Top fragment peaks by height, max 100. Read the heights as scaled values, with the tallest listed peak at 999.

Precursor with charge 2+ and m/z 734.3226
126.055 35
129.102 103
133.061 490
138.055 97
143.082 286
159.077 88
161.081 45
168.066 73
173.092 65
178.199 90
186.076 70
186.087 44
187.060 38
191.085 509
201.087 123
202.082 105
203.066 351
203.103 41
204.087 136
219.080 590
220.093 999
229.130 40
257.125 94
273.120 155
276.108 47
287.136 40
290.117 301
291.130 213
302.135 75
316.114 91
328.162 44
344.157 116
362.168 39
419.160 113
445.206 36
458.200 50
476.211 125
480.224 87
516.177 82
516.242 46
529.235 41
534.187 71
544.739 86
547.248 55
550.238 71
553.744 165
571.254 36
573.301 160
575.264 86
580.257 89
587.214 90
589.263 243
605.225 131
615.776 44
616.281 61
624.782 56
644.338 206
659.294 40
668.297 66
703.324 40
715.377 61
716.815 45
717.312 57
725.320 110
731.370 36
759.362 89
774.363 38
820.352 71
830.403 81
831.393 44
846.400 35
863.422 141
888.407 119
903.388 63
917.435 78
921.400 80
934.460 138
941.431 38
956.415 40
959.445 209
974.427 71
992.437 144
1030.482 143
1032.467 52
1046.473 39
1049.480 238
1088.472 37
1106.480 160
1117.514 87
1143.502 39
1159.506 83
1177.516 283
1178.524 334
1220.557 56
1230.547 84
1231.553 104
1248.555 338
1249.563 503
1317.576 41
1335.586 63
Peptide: SMAEDAKSTAGGAASN (confidence 99%)
Mods: none
Precursor mass error: -0.1 ppm
Cleavages seen: 12 of 15
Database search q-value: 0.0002
From protein: Uncharacterized protein (LOC112291085, A9RXR2)
Protein positions: 287-302
Organism: Physcomitrium patens
Measured neutral mass: 1466.631 Da
Order not shown by the fragments: S1-M2, K7-S8
Peak assignments:
- y1, 133.061
- internal AA, 143.082
- internal AS, 159.077
- internal TA, 173.092
- internal AGG, 186.087
- a2, 191.085
- internal AE, 201.087
- y2-H2O, 202.082
- y2-NH3, 203.066
- b2, 219.080
- y2, 220.093
- internal AGGA, 257.125
- y3-H2O, 273.120
- internal TAGG, 287.136
- b3, 290.117
- y3, 291.130
- internal AED, 316.114
- y4-H2O, 344.157
- y4, 362.168
- b4, 419.160
- y6-H2O, 458.200
- y6, 476.211
- b5-H2O, 516.177
- y12-H2O²⁺, 516.242
- y7-H2O, 529.235
- b5, 534.187
- b12-H2O²⁺, 544.739
- y7, 547.248
- b12²⁺, 553.744
- b13-H2O²⁺, 580.257
- b6-H2O, 587.214
- b13²⁺, 589.263
- b6, 605.225
- b14-H2O²⁺, 615.776
- y14-H2O²⁺, 616.281
- b14²⁺, 624.782
- b15-H2O²⁺, 659.294
- b15²⁺, 668.297
- y9-H2O, 717.312
- precursor-H2O²⁺, 725.320
- b8, 820.352
- y10-NH3, 846.400
- y10, 863.422
- b9-H2O, 903.388
- y11-NH3, 917.435
- b9, 921.400
- y11, 934.460
- b10-H2O, 974.427
- b10, 992.437
- y12-NH3, 1032.467
- y12, 1049.480
- b12-H2O, 1088.472
- b12, 1106.480
- b13-H2O, 1159.506
- b13, 1177.516
- y13, 1178.524
- a14, 1220.557
- b14-H2O, 1230.547
- y14-H2O, 1231.553
- b14, 1248.555
- y14, 1249.563
- b15-H2O, 1317.576
- b15, 1335.586

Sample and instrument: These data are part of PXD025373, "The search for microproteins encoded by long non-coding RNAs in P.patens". Source organism: Physcomitrium patens. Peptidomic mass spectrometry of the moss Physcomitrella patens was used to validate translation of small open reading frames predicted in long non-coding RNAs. The sample: material: gametophore; extract: endogenous peptides. Note that the peptides were measured with no protease digestion. The peptide ions were fragmented by HCD; the mass spectrometer was Q Exactive HF.